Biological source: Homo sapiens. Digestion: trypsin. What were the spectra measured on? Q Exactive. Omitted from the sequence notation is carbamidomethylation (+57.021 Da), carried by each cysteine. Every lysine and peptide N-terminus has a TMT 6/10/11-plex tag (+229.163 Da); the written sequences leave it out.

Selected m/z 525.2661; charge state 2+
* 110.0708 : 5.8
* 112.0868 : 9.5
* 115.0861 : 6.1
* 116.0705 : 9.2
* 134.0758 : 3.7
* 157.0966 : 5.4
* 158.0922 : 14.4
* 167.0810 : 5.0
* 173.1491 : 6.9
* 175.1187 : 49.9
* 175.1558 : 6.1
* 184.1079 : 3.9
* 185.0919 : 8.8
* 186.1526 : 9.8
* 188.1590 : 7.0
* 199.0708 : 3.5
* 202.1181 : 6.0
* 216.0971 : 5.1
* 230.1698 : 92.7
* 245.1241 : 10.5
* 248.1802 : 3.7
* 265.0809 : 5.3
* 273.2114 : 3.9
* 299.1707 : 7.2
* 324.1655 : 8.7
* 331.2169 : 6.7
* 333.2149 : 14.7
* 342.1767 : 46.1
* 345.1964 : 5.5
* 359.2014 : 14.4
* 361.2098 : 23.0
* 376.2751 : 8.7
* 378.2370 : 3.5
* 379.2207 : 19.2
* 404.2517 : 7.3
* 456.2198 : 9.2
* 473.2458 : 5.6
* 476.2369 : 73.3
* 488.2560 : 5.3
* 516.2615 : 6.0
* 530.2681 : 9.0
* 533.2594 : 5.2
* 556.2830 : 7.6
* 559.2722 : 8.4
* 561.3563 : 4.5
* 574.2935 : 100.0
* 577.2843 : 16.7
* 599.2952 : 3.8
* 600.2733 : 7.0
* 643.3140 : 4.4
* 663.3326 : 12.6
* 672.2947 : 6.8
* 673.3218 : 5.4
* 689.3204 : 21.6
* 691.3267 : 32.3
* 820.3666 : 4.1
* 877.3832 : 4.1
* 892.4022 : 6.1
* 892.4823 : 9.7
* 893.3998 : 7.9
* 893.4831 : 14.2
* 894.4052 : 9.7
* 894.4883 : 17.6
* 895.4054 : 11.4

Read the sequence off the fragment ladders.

The precursor has m/z 525.2661 and charge 2+, which gives a neutral mass of 1048.518 Da.

y series, read from the C-terminus, starting from water plus a proton (19.018):
y1 175.1187: +156.1009 = R
y3 359.2014: +184.0827 = perhaps P + S (order unknown)
y4 473.2458: +114.0444 = N
y5 574.2935: +101.0477 = T
y6 689.3204: +115.0269 = tentatively D
MH+ minus the last y ion: 360.20 = M with the terminal +229.16

b series, N-terminal residue first, counted from a proton (1.007):
b1 361.2098: +360.2025 = M with the terminal +229.16
b2 476.2369: +115.0271 = tentatively D
b3 577.2843: +101.0474 = T
b4 691.3267: +114.0424 = N
Gap from the last b ion to MH+ - H2O: 340.19 = an unresolved gap

What the steps support is M{115.0271}TN{184.0827}R; they leave the rest open.

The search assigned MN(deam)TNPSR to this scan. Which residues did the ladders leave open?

115.0271 = N(deam) (calculated 115.027)
184.0827 = PS (calculated 184.085)
Its calculated mass is 1048.517 Da, and the precursor gives 1048.518.

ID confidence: 99%
Peak identities: 175.1187 (y1) | 359.2014 (y3) | 473.2458 (y4) | 574.2935 (y5) | 689.3204 (y6) | 361.2098 (b1) | 476.2369 (b2) | 577.2843 (b3) | 691.3267 (b4) | 158.0922 (y1-NH3) | 245.1241 (y2-NH3) | 342.1767 (y3-NH3) | 456.2198 (y4-NH3) | 556.2830 (y5-H2O) | 672.2947 (y6-NH3) | 559.2722 (b3-H2O) | 673.3218 (b4-H2O) | 333.2149 (a1) | 663.3326 (a4) | 516.2615 (precursor-H2O^2+) | 157.0966 (internal PS-CO) | 167.0810 (internal PS-H2O) | 185.0919 (internal PS) | 216.0971 (internal TN) | 112.0868 (R-NH3 immonium) | 230.1698 (intact tag)